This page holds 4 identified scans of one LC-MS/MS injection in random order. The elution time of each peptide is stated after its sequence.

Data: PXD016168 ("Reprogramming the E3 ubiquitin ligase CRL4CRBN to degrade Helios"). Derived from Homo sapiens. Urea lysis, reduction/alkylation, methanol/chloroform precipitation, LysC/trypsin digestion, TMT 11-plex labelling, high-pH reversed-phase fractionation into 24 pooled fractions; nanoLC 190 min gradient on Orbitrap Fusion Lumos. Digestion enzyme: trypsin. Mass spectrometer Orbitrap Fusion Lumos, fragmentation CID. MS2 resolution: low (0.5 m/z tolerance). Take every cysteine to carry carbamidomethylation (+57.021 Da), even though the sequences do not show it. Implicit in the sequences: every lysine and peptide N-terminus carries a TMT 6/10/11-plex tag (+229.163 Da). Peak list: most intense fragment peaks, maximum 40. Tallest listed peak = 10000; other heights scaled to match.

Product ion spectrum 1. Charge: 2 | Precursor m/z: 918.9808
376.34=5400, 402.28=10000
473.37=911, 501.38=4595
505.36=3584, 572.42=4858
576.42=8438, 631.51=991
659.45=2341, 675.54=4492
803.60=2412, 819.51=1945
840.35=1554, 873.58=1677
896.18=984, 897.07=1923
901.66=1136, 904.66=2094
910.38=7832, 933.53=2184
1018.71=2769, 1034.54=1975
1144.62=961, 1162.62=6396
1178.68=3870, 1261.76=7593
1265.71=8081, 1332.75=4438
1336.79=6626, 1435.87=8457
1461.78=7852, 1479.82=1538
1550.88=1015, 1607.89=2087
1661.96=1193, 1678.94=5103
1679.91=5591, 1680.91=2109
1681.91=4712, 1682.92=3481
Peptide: GDVASCNTQVAEK
Reliability: high
Assignments: 376.34 [y1] | 402.28 [b2] | 473.37 [a3] | 501.38 [b3] | 505.36 [y2] | 572.42 [b4] | 576.42 [y3] | 631.51 [a5] | 659.45 [b5] | 675.54 [y4] | 803.60 [y5] | 819.51 [b6] | 904.66 [y6] | 910.38 [p-H2O++] | 933.53 [b7] | 1018.71 [y7] | 1034.54 [b8] | 1144.62 [b9-H2O] | 1162.62 [b9] | 1178.68 [y8] | 1261.76 [b10] | 1265.71 [y9] | 1332.75 [b11] | 1336.79 [y10] | 1435.87 [y11] | 1461.78 [b12] | 1550.88 [y12]
Retention time: 29.8 min

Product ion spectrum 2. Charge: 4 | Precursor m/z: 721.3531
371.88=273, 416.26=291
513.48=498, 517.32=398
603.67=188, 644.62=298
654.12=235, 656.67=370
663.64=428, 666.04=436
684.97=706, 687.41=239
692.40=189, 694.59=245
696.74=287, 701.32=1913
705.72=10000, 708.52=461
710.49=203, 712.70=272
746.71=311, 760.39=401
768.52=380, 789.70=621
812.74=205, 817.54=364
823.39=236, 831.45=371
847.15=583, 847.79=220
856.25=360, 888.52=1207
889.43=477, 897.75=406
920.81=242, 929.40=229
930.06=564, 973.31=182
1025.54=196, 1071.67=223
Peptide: DSPGRPVPVATETSSM[Oxidation]HGANETPSGR
Reliability: high
Assignments: 416.26 [y4] | 517.32 [y5] | 760.39 [y7] | 831.45 [y8] | 888.52 [y9] | 889.43 [y9 13C] | 1025.54 [y10]
Retention time: 18.8 min

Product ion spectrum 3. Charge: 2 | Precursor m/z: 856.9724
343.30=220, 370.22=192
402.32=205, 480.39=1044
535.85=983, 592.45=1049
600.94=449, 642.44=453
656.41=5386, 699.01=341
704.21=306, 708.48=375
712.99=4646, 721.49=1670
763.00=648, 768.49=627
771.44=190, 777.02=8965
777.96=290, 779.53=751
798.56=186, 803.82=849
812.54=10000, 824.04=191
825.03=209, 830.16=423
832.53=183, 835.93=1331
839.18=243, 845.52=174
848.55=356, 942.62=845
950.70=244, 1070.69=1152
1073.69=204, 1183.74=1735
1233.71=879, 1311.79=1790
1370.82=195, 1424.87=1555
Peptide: IHPMAYQLQLQAA
Reliability: high
Assignments: 343.30 [b1] | 402.32 [y4] | 480.39 [b2] | 535.85 [b7++] | 592.45 [b8++] | 656.41 [b9++] | 708.48 [b4] | 712.99 [b10++] | 777.02 [b11++] | 779.53 [b5] | 812.54 [b12++] | 942.62 [b6] | 1070.69 [b7] | 1183.74 [b8] | 1233.71 [y11] | 1311.79 [b9] | 1424.87 [b10]
Retention time: 130.8 min

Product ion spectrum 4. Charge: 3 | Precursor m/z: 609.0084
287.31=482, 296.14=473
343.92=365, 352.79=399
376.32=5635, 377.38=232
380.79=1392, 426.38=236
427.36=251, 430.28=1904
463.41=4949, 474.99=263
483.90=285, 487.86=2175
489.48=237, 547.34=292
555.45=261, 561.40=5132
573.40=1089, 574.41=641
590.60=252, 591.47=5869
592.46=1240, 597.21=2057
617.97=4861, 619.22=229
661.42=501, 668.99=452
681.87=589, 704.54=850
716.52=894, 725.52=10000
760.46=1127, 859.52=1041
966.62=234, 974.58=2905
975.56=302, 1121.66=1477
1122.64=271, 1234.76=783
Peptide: SSQEVVDFIQSK
Reliability: high
Assignments: 352.79 [y4++] | 376.32 [y1] | 377.38 [y1 13C] | 380.79 [b5++] | 426.38 [y5++] | 430.28 [b6++] | 463.41 [y2] | 474.99 [y6-H2O++] | 483.90 [y6++] | 487.86 [b7++] | 561.40 [b8++] | 573.40 [y3-H2O] | 591.47 [y3] | 592.46 [y3 13C] | 617.97 [b9++] | 661.42 [b4] | 681.87 [b10++] | 704.54 [y4] | 716.52 [b11-H2O++] | 725.52 [b11++] | 760.46 [b5] | 859.52 [b6] | 966.62 [y6] | 974.58 [b7] | 975.56 [b7 13C] | 1121.66 [b8] | 1122.64 [b8 13C] | 1234.76 [b9]
Retention time: 133.3 min